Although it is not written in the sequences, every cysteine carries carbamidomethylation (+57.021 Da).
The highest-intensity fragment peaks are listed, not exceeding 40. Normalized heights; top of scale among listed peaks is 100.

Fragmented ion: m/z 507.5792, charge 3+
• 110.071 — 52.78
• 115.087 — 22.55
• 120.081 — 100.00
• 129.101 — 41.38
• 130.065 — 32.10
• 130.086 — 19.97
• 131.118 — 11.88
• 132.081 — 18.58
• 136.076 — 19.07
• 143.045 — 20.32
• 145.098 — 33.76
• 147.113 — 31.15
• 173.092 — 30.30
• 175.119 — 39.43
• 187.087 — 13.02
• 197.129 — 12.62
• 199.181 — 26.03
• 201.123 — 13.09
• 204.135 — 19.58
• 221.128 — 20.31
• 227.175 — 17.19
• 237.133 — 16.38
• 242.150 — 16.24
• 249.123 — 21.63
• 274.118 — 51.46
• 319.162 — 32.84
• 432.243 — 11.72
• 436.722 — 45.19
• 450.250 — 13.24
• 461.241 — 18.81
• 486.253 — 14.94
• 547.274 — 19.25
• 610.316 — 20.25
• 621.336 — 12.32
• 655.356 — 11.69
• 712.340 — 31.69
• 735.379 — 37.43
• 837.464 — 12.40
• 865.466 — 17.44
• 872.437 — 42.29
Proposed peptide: DWTFVHNDIFAR, 99%
Modifications: none
Calculated monoisotopic mass: 1519.7208 Da
Explained intensity: 40%
Precursor neutral mass: 1519.716 Da
Order not fixed by the main ion series: D1-W2, T3-F4, D8-A11
Peak labels: 175.12: y1+ +R, 621.34: y5+, 735.38: y6+ +N, 872.44: y7+ +H, 436.72: y7++, 486.25: y8++ +V, 610.32: y10++ +TF, 274.12: a2+, 110.07: imm. H, 120.08: imm. F

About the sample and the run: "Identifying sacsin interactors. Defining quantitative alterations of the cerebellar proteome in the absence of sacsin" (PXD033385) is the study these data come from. The study covers Homo sapiens and Mus musculus. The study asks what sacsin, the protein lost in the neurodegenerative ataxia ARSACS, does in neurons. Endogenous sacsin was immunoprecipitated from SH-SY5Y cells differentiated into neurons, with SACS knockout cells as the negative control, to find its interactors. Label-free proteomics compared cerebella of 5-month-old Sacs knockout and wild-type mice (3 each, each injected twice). Experimental condition: strain: C57BL/6; material: cerebellum; genotype: wild type; extract: whole tissue lysate (8 M urea); method: Orbitrap Exploris 480. Protease for the digest: trypsin. The spectra were recorded with HCD fragmentation.